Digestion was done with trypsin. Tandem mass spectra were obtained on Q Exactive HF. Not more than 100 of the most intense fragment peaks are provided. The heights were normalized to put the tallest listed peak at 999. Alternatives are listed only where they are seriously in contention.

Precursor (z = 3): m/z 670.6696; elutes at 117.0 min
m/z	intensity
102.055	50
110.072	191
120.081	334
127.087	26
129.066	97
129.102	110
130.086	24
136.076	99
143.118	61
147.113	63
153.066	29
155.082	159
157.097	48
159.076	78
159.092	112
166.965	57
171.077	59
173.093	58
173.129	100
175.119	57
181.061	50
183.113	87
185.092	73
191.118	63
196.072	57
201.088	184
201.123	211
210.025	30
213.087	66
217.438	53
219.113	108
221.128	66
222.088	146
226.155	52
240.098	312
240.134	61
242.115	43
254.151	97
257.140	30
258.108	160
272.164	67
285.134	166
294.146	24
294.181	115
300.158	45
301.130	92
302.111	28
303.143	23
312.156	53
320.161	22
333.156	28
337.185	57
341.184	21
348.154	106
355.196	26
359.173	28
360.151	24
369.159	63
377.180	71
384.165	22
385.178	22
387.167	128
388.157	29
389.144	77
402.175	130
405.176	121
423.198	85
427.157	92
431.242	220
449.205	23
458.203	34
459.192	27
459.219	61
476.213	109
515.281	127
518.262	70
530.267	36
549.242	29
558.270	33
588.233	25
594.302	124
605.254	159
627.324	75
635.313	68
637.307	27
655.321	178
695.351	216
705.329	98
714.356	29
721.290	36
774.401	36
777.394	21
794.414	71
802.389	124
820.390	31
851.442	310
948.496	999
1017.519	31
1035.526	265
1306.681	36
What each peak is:
- y1, 147.113
- y2, 294.181
- y3, 431.242
- y4, 594.302
- y5, 695.351
- y6, 794.414
- y7, 851.442
- y8, 948.496
- y9, 1035.526
- y9^2, 518.262
- y12, 1306.681
- b2, 258.108
- b3, 405.176
- b4, 476.213
- b5, 605.254
- y1-H2O, 129.102
- y1-NH3, 130.086
- y6-NH3, 777.394
- y9-H2O, 1017.519
- b2-H2O, 240.098
- b3-H2O, 387.167
- b4-H2O, 458.203
- b4-NH3, 459.192
- b5-NH3, 588.233
- a1, 129.066
- a3, 377.180
- internal-PG-CO, 127.087
- internal-PG, 155.082
- internal-GV, 157.097
- internal-TG, 159.076
- internal-AE-CO, 173.093
- internal-VT-CO, 173.129
- internal-VT-H2O, 183.113
- internal-SP, 185.092
- internal-FA-CO, 191.118
- internal-AE, 201.088
- internal-VT, 201.123
- internal-FA, 219.113
- internal-SPG, 242.115
- internal-PGV, 254.151
- internal-HF-CO, 257.140
- internal-HF, 285.134
- internal-YH, 301.130
- internal-TFA, 320.161
- internal-SPGV, 341.184
- internal-FAE, 348.154
- internal-GLSP, 355.196
- internal-TYH-H2O, 384.165
- internal-TYH, 402.175
- internal-TFAE, 449.205
- internal-TYHF, 549.242
- internal-PGVTYH, 655.321
- Imm-E, 102.055
- Imm-H, 110.072
- Imm-F, 120.081
- Imm-Y, 136.076
Possible sequences:
- (+42.01)-NTFAEVTGLSPGVTYHFK | high, 90%
Molecular formula: C93H136N22O28 | Calculated mass: 2008.9894 Da | Error: -1.2 ppm | Bonds covered: 14 of 17